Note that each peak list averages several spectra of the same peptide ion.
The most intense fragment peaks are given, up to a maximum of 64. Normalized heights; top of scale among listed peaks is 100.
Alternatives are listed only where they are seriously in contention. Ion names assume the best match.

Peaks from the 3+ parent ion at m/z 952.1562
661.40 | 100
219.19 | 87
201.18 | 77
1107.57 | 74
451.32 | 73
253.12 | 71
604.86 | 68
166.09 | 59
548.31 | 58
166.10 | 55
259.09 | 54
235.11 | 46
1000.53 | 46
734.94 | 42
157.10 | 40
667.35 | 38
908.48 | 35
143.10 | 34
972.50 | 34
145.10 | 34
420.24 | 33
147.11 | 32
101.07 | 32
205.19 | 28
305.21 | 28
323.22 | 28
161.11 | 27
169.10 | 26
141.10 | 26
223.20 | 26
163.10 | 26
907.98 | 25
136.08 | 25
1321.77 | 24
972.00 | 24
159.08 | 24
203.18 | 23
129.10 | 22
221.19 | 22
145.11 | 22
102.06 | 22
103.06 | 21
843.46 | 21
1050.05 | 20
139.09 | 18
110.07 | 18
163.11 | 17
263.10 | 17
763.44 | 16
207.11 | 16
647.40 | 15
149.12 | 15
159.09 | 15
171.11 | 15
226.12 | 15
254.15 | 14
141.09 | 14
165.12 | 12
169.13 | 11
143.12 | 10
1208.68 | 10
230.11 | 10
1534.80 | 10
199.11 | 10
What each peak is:
Imm-Q 101.07
Imm-E 102.06
y1 166.09
internal-AAS 230.11
y2-H2O 235.11
y2 253.12
whole tag 305.21
b1 420.24
b4²⁺ 548.31
b5²⁺ 604.86
b6²⁺ 661.40
b7²⁺ 734.94
b8²⁺ 763.44
b9²⁺ 843.46
b10²⁺ 907.98
b10²⁺ iso1 908.48
b11²⁺ 972.00
b11²⁺ iso1 972.50
b12²⁺ 1000.53
b13²⁺ 1050.05
b14²⁺ 1107.57
b6 1321.77
Best candidate: (itraq8)-DK(itraq8)QDLIFGC(cam)EQGVDFVAASF
Probability correct: 99%
Modifications: an iTRAQ 8-plex tag on the N-terminus, an iTRAQ 8-plex tag on K2 and carbamidomethylation on C9 | Calculated mass: 2853.4469 Da | Explained intensity: 44% | Backbone bonds with an ion: 14 of 19 | Organism: Escherichia coli | Residues the ladder does not order: K2-D4, F15-A18

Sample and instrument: The origin of the sample is Escherichia coli. Fragmentation technique: HCD.